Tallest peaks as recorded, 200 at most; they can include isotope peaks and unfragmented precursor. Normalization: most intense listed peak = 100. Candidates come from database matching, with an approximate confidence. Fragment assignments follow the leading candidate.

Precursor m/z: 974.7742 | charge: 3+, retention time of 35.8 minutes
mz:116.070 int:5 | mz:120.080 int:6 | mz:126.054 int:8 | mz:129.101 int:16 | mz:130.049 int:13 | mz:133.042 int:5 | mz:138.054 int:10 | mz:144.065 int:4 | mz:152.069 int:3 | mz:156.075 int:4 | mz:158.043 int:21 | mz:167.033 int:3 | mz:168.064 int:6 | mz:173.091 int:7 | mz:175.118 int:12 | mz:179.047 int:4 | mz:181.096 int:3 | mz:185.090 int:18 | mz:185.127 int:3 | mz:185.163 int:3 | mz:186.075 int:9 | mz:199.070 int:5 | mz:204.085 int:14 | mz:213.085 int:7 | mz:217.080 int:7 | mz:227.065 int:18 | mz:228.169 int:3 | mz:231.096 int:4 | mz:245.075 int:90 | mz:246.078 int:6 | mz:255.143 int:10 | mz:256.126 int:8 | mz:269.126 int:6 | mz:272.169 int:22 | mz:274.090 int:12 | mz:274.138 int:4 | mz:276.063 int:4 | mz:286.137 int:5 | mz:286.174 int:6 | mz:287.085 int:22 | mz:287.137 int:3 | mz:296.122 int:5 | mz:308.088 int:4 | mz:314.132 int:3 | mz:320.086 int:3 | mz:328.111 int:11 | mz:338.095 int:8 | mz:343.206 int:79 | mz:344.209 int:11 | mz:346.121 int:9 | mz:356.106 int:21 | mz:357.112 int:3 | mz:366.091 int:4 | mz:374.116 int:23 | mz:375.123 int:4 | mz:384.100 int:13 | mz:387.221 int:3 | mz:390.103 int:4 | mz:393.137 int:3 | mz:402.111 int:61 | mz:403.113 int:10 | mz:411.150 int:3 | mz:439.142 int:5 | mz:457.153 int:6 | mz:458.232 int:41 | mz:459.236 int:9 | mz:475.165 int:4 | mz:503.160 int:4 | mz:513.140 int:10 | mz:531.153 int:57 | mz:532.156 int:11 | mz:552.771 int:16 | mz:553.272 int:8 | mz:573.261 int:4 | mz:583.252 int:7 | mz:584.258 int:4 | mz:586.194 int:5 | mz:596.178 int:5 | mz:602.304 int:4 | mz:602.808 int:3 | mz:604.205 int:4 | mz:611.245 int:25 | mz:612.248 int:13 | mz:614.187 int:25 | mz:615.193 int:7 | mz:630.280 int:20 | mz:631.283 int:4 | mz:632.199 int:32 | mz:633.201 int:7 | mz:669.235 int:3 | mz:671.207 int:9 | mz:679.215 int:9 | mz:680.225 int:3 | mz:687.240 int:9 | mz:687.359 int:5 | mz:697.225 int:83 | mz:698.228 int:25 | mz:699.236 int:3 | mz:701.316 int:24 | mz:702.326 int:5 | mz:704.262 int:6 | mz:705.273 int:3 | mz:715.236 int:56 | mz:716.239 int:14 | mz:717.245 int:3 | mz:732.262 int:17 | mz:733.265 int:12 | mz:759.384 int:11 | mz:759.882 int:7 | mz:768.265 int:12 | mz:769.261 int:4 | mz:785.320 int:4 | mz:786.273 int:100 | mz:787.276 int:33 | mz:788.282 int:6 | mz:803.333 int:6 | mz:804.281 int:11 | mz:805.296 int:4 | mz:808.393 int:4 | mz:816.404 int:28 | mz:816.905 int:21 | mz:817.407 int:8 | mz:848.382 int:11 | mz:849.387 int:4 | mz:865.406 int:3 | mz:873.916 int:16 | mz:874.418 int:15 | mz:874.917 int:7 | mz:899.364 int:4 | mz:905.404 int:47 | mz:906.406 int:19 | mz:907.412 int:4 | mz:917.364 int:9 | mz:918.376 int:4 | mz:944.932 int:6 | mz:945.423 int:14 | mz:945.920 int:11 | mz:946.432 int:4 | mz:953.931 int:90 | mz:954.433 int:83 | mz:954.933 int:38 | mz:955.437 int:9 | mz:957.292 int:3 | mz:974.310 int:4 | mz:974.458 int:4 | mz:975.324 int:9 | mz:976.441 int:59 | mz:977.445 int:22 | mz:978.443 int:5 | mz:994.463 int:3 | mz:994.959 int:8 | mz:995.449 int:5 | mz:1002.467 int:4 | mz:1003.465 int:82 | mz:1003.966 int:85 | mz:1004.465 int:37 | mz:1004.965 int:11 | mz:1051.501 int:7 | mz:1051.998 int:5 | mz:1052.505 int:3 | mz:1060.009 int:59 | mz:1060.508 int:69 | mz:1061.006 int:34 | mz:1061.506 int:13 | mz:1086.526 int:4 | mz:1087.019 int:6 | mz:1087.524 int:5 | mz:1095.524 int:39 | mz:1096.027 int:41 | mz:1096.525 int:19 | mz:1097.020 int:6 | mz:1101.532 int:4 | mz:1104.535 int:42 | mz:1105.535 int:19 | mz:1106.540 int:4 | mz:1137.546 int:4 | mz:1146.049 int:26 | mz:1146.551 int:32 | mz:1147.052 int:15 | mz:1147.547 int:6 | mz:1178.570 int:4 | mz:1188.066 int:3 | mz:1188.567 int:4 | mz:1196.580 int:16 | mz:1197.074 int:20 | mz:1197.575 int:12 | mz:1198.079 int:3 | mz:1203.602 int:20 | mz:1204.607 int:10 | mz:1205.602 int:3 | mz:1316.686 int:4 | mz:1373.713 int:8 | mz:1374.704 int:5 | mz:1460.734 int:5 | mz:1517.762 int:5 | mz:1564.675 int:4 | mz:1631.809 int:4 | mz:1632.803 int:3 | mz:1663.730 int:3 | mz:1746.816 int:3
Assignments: 175.12 y1 +R, 272.17 y2 +P, 343.21 y3 +A, 458.23 y4 +D, 573.26 y5 +D, 630.28 y6 +G, 701.32 y7 +A, 848.38 y8 +F, 905.40 y9 +G, 976.44 y10 +A, 1104.54 y11 +K, 552.77 y11^2, 1203.60 y12 +V, 602.30 y12^2, 1316.69 y13 +L, 1373.71 y14 +G, 687.36 y14^2, 1460.73 y15 +S, 1517.76 y16 +G, 759.38 y16^2, 1631.81 y17 +N, 816.40 y17^2, 1746.82 y18 +D, 873.92 y18^2, 953.93 y19^2 +C[+57.0215], 1003.47 y20^2 +V, 1060.01 y21^2 +L, 1095.52 y22^2 +A, 1146.05 y23^2 +T, 1196.58 y24^2 +T, 158.04 b1 +[+42.0106]-D, 287.09 b2 +E, 402.11 b3 +D, 531.15 b4 +E, 632.20 b5 +T, 804.28 b7 +TA, 917.36 b8 +L, 255.14 y2-17, 1086.53 y11-18, 865.41 y18-17^2, 944.93 y19-18^2, 945.42 y19-17^2, 994.46 y20-18^2, 994.96 y20-17^2, 1051.50 y21-17^2, 1087.02 y22-17^2, 1188.07 y24-17^2, 384.10 b3-18, 513.14 b4-18, 614.19 b5-18, 715.24 b6-18, 786.27 b7-18, 899.36 b8-18, 130.05 a1, 374.12 a3, 503.16 a4, 604.21 a5, 173.09 TA internal, 185.13 AL internal, 213.09 ET-18 internal, 217.08 ED-28 internal, 227.07 ED-18 internal, 228.17 VK internal, 231.10 ET internal, 245.08 ED internal, 256.13 TTA-18 internal, 274.14 TTA internal, 276.06 C[+57.0215]D internal, 286.17 TAL internal, 328.11 DET-18 internal, 346.12 DET internal, 387.22 TTAL internal, 390.10 C[+57.0215]DN internal, 475.17 EDET internal, 120.08 Imm-F, 133.04 Imm-C(cam), 246.08 ED internal iso1, 344.21 y3 iso1, 375.12 a3 iso1, 403.11 b3 iso1, 459.24 y4 iso1, 532.16 b4 iso1, 553.27 y11^2 iso1, 602.81 y12^2 iso1, 615.19 b5-18 iso1, 631.28 y6 iso1, 633.20 b5 iso1, 702.33 y7 iso1, 716.24 b6-18 iso1, 717.25 b6-18 iso2, 759.88 y16^2 iso1, 787.28 b7-18 iso1, 788.28 b7-18 iso2, 816.91 y17^2 iso1, 817.41 y17^2 iso2, 849.39 y8 iso1, 874.42 y18^2 iso1, 874.92 y18^2 iso2, 906.41 y9 iso1, 907.41 y9 iso2, 945.92 y19-17^2 iso1, 954.43 y19^2 iso1, 954.93 y19^2 iso2, 955.44 y19^2 iso3, 977.45 y10 iso1, 978.44 y10 iso2, 1003.97 y20^2 iso1, 1004.47 y20^2 iso2, 1004.97 y20^2 iso3, 1052.00 y21-17^2 iso1, 1052.51 y21-17^2 iso2, 1060.51 y21^2 iso1, 1061.01 y21^2 iso2, 1061.51 y21^2 iso3, 1087.52 y22-17^2 iso1, 1096.03 y22^2 iso1, 1096.53 y22^2 iso2, 1097.02 y22^2 iso3, 1105.54 y11 iso1, 1106.54 y11 iso2, 1146.55 y23^2 iso1, 1147.05 y23^2 iso2, 1147.55 y23^2 iso3, 1188.57 y24-17^2 iso1, 1197.07 y24^2 iso1, 1197.58 y24^2 iso2, 1198.08 y24^2 iso3, 1204.61 y12 iso1, 1205.60 y12 iso2, 1632.80 y17 iso1
Shortlist:
#1 [+42.0106]-DEDETTALVC[+57.0215]DNGSGLVKAGFAGDDAPR, 99%
PTMs: acetylation on the N-terminus and carbamidomethylation on C10
Molecular formula: C120H188N34O49S
Cleavages seen: 27 of 27
Source protein: Actin, alpha skeletal muscle (ACTA1, P68133)
Location: 3-30
Protein's organism: Homo sapiens

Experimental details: Sample species: Homo sapiens. Conditions of this sample: material: urine; clinical group: healthy; extract: endogenous peptide fraction (ultrafiltrate); fraction: fraction 6; method: LC-MS/MS, Q Exactive. Fragmentation type: HCD.